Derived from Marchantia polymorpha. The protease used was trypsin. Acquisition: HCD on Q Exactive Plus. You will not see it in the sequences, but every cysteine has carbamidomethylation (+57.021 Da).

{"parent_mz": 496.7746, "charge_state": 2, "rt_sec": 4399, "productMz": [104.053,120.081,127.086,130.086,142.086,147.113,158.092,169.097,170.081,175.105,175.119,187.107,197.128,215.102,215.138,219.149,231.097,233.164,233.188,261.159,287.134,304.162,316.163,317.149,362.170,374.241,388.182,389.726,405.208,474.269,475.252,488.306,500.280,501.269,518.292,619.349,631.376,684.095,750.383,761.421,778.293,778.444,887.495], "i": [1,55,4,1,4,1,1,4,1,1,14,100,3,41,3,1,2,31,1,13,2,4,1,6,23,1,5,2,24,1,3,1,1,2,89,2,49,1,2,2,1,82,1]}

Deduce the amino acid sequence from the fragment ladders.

The precursor, m/z 496.7746 with charge state 2+, has neutral mass 991.535 Da.

In the y series, reading runs from the C-terminus and begins at water plus a proton (19.018):
y1 175.119: +156.101 = R
y2 304.162: +129.043 = E
y3 405.208: +101.046 = T
y4 518.292: +113.084 = L/I
y5 631.376: +113.084 = L/I
y6 778.444: +147.068 = F
From the last y ion to the intact peptide (MH+): 214.10 = tentatively D + V, order unknown

b-ion ladder, read starting at the N-terminus, from a single proton (1.007):
b2 215.102: +214.095 = tentatively D + V, order unknown
b3 362.170: +147.068 = F
b4 475.252: +113.082 = L/I

Result: [gap 214.095]FLLTER, incomplete where a mass is shown. Any L could be I.

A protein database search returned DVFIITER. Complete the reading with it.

214.095 = DV (calculated 214.095)
The whole peptide comes to 991.534 Da, against 991.535 measured.

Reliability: confident
Interpreted peaks: 120.081 (immonium F), 158.092 (y(1)-NH3), 175.119 (y(1)), 187.107 (a(2)), 197.128 (int IT-H2O), 215.102 (b(2)), 215.138 (int IT), 231.097 (int TE), 233.164 (int FI-CO), 261.159 (int FI), 287.134 (y(2)-NH3), 304.162 (y(2)), 362.170 (b(3)), 374.241 (int FII), 388.182 (y(3)-NH3), 389.726 (y(6)++), 405.208 (y(3)), 475.252 (b(4)), 500.280 (y(4)-H2O), 501.269 (y(4)-NH3), 518.292 (y(4)), 631.376 (y(5)), 761.421 (y(6)-NH3), 778.444 (y(6))